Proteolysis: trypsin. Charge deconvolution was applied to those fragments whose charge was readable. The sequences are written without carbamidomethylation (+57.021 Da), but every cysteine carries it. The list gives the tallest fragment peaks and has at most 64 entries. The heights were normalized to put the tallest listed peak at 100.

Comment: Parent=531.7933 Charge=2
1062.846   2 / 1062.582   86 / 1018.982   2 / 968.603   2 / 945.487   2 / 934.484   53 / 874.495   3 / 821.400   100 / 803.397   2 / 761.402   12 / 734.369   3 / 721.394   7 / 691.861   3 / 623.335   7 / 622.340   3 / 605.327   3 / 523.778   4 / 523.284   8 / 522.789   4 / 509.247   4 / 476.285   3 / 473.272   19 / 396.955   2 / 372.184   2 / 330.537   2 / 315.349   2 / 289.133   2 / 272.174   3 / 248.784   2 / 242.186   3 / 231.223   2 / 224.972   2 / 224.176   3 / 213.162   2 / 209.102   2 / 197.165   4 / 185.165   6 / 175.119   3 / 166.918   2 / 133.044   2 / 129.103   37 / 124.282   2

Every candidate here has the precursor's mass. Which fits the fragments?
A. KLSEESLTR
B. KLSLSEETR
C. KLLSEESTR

Answer: A

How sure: 99%
Peak labels:
  175.119 y1
  224.176 b2-H2O
  242.186 b2
  476.285 y4
  522.789 precursor-H2O^2
  523.284 precursor-NH3^2
  605.327 y5
  734.369 y6
  803.397 y7-H2O
  821.400 y7
  934.484 y8
  1062.582 precursor